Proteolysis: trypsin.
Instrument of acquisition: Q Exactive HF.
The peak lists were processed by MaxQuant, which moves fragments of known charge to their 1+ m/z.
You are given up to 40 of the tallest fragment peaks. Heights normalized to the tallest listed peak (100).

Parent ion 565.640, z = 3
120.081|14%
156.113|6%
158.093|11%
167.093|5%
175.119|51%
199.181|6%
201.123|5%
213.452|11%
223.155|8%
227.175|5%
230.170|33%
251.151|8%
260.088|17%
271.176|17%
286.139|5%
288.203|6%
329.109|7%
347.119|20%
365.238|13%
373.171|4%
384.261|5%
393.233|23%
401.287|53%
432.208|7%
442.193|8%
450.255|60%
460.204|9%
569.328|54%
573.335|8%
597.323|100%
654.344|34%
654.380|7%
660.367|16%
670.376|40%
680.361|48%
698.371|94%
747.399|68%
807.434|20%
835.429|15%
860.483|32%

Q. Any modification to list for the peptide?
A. Yes, specifically a TMT 6/10/11-plex tag on the N-terminus.

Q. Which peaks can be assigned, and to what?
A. y1 +R = 175.119; y2 +L = 288.203; y3 +L = 401.287; y5 +GD = 573.335; y6 +S = 660.367; y7 +S = 747.399; y8 +L = 860.483; b1 +[TMT6plex]-Y = 393.233; b2 +G = 450.255; b3 +F = 597.323; b4 +T = 698.371; b5 +H = 835.429; y1-NH3 = 158.093; y2-NH3 = 271.176; y3-NH3 = 384.261; b4-H2O = 680.361; a1 = 365.238; a3 = 569.328; a4 = 670.376; a5 = 807.434; int LL-CO = 199.181; int LS = 201.123; int HL-CO = 223.155; int LL = 227.175; int HL = 251.151; int SGD = 260.088; int GDL = 286.139; int SSGD = 347.119; int SGDL = 373.171; Imm-F = 120.081; cleaved tag = 230.170

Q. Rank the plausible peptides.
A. [TMT6plex]-YGFTHLSSGDLLR
Conf.: 99%